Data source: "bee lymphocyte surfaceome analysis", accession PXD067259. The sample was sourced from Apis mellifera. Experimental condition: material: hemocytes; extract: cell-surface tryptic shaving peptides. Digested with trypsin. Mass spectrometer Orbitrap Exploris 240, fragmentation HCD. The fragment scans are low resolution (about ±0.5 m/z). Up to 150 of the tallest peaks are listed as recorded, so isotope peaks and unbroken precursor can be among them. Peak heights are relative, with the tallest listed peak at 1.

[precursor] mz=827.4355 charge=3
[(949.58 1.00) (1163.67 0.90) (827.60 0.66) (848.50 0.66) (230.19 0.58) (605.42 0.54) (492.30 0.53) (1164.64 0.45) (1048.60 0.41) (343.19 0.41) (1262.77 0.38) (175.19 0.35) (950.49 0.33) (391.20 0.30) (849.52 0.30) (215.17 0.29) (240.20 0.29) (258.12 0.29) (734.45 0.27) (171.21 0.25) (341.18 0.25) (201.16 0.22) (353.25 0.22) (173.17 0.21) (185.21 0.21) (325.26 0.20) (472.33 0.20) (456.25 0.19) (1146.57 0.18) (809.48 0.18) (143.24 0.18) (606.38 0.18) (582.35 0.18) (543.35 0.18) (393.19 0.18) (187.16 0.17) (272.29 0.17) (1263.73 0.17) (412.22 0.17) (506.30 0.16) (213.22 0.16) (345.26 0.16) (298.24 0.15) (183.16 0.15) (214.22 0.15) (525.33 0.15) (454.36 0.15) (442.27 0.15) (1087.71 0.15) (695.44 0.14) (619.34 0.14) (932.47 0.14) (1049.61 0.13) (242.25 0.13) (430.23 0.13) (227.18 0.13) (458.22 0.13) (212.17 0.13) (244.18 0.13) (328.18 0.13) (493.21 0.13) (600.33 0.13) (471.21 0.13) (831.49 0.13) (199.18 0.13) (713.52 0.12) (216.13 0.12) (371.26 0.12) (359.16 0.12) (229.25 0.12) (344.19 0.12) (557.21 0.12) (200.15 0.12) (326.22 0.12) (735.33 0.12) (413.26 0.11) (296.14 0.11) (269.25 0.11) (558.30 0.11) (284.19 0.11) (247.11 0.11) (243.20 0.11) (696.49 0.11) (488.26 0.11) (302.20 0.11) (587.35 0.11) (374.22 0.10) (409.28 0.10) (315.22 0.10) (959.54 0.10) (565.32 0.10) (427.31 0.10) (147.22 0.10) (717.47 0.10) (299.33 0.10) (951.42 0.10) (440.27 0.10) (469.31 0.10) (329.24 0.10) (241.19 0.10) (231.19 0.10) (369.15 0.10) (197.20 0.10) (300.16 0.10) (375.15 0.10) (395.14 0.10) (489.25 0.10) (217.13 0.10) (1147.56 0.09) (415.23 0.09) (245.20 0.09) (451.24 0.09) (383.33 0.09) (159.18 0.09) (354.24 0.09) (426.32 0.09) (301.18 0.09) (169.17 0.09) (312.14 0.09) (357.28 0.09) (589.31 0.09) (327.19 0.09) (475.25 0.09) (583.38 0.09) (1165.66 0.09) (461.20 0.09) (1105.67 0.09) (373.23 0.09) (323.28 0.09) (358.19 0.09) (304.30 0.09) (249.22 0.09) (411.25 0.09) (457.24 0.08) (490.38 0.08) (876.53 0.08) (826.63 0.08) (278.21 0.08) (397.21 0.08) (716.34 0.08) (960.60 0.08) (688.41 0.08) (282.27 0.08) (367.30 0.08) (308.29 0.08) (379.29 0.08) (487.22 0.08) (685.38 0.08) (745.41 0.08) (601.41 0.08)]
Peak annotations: y(8) 949.58, y(10) 1163.67, y(7) 848.50, a(3) 230.19, y(5) 605.42, y(4) 492.30, y(10) isotope 1164.64, y(9) 1048.60, y(11) 1262.77, y(1) 175.19, y(8) isotope 950.49, y(3) 391.20, y(7) isotope 849.52, b(3)-18 240.20, y(6) 734.45, b(2) 171.21, b(4)-18 353.25, b(5) 472.33, a(2) 143.24, y(5) isotope 606.38, y(11) isotope 1263.73, b(5)-18 454.36, b(7)-18 695.44, y(9) isotope 1049.61, y(4) isotope 493.21, b(6) 600.33, y(7)-17 831.49, b(7) 713.52, b(4) 371.26, y(6) isotope 735.33, y(5)-18 587.35, y(3)-17 374.22, y(4)-17 or y(8)^2+ 475.25, b(10) 1105.67, y(3)-18 373.23, y(2) 304.30, b(8) 876.53, y(12)^2+ 688.41, a(7) 685.38
Candidate: GLSLTQIYTQLVDVTNELTSER - firm
Monoisotopic mass: 2479.2806 Da | Mass error: +1.6 ppm | Matched intensity: 42% | Backbone bonds with an ion: 18 of 21 | From protein: Nucleoprotein TPR (LOC412508, A0A7M7GU02) | Species: Apis mellifera | Measured neutral mass: 2479.285 Da | Order taken from the database: G1-L2, S3-L4, T9-Q10